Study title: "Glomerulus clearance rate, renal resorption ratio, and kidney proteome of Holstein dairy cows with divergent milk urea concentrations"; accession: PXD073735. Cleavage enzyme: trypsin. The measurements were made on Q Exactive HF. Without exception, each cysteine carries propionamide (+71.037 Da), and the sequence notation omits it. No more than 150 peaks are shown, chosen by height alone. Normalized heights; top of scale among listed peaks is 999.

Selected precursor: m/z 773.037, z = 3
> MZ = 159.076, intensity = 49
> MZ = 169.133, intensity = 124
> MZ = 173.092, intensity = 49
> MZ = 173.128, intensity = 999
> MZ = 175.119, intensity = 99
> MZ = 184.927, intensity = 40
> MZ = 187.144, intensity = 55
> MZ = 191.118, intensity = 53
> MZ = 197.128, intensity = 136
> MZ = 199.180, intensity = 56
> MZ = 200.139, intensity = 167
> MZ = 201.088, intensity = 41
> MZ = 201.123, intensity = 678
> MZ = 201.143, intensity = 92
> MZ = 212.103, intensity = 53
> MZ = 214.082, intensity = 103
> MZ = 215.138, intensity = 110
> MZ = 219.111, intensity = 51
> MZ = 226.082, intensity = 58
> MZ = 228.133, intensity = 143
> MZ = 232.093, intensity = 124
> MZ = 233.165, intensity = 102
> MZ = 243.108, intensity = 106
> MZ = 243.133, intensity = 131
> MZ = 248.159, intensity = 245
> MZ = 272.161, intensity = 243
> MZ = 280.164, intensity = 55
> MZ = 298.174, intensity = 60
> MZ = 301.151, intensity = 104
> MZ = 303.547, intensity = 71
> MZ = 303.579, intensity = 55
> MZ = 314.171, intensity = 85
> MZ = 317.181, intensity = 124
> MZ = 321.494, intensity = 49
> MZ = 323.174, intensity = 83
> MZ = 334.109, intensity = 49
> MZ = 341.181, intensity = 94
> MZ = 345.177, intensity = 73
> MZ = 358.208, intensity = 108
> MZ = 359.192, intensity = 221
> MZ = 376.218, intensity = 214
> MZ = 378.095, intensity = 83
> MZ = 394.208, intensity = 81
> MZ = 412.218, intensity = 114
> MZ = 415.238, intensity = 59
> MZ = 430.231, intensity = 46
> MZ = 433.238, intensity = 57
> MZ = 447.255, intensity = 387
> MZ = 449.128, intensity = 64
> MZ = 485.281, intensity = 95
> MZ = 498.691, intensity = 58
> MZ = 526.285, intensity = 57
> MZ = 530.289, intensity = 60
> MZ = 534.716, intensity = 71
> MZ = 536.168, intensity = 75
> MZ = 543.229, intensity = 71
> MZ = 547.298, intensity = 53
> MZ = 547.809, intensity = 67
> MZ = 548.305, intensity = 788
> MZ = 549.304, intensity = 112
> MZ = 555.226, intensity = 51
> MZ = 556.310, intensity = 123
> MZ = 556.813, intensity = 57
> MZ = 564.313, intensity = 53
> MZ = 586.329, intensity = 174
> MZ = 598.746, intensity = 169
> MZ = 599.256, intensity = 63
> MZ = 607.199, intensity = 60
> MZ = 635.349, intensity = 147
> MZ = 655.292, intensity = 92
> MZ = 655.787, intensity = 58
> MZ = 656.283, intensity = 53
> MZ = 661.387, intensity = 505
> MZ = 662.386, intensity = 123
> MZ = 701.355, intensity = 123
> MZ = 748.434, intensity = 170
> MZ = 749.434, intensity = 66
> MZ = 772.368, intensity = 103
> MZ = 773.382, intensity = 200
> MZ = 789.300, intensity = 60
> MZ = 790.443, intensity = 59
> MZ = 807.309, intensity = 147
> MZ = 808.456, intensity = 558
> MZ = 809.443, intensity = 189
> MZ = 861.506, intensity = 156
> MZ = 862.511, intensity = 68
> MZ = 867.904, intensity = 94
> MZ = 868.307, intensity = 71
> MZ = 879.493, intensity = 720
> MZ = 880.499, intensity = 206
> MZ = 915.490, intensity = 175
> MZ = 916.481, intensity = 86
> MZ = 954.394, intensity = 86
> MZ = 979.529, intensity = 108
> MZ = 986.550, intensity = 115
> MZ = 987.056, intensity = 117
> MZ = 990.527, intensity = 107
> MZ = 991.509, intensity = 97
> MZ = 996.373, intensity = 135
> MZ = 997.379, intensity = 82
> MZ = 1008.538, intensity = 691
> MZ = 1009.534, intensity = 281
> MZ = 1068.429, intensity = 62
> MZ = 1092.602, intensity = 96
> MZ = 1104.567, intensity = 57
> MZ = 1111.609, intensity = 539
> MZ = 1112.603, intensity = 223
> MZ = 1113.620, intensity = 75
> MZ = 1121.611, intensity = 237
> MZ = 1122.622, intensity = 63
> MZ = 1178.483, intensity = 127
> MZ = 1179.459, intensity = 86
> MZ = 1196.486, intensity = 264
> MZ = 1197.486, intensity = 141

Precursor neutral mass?
Evaluating 3 × (m/z − 1.00728) gives 2316.089 Da.

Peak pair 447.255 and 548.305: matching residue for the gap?
Gap 101.050: threonine (T), residue mass 101.048.

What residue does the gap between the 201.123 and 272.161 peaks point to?
Delta = 71.038; match: alanine (A) (residue mass 71.037).

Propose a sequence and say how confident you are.
SIASADM(+15.99)DFNQLEAFLTAQTK
Est. probability: 0.99

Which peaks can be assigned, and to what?
y2 248.16 | y3 376.22 | y4 447.26 | y5 548.31 | y6 661.39 | y7 808.46 | y8 879.49 | y9 1008.54 | y10 1121.61 | b2 201.12 | b3 272.16 | b4 359.19 | b5 430.23 | b8 807.31 | b9 954.39 | b10 1068.43 | b11 1196.49 | y3-H2O 358.21 | y5-H2O 530.29 | y7-H2O 790.44 | y9-H2O 990.53 | y9-NH3 991.51 | b4-H2O 341.18 | b5-H2O 412.22 | b8-H2O 789.30 | b11-H2O 1178.48 | b11-NH3 1179.46 | a2 173.13 | int AS 159.08 | int TA 173.09 | int LT-CO 187.14 | int AF-CO 191.12 | int LT-H2O 197.13 | int EA 201.09 | int LT 215.14 | int AF 219.11 | int NQ 243.11 | int LE 243.13 | int TAQ 301.15 | int LEA 314.17 | int ADM(+15.99) 334.11 | int DM(+15.99)D 378.10 | y5 13C 549.30 | y6 13C 662.39 | y8 13C 880.50 | y9 13C 1009.53 | y10 13C 1122.62 | b11 13C 1197.49
Probable second peptide in the scan: SSGLPPGAAAVALLPVTLDTPVNR (3+, m/z 772.77): y1 175.12 | b3 232.09 | b4 345.18 | y4 485.28 | y5 586.33 | y6 701.36 | y8 915.49 | b13 1092.60 | y10 1111.61